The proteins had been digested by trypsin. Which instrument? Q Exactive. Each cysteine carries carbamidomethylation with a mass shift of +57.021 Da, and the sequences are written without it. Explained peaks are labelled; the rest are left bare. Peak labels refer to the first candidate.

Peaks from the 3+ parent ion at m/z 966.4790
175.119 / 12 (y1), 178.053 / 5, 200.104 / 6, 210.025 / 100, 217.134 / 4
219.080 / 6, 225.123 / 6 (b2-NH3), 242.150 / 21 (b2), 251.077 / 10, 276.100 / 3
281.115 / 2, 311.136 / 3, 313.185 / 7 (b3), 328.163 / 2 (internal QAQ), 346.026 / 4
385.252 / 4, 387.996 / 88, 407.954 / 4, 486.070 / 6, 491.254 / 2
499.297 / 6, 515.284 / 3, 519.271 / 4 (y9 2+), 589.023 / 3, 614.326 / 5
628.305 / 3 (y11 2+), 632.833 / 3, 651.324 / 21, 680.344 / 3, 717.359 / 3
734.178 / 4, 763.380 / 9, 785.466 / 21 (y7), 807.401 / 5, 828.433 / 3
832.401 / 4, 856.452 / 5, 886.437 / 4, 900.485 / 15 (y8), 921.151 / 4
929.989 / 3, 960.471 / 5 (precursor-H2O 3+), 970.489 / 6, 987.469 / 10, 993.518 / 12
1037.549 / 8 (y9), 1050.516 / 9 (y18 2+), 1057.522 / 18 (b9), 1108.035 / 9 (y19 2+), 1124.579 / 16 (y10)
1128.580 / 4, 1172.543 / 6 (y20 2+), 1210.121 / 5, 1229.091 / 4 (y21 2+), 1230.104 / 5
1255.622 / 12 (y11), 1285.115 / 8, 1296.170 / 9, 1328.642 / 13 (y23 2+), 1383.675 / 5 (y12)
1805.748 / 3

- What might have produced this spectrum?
  1. LQAQLEDKMSQLEQMSHDNGNLVLR (confidence 99%)

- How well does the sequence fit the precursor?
  The error is -0.7 ppm, given a calculated m/z of 966.4797.

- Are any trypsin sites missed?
  The chain stayed uncut after K8, which makes 1.

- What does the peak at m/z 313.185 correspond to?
  m/z 313.185 corresponds to b3, i.e. the first 3 residues (LQA), charge 1+.

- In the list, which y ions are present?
  y1, y7, y8, y9, y10, y11, y12, y18, y19, y20, y21 and y23.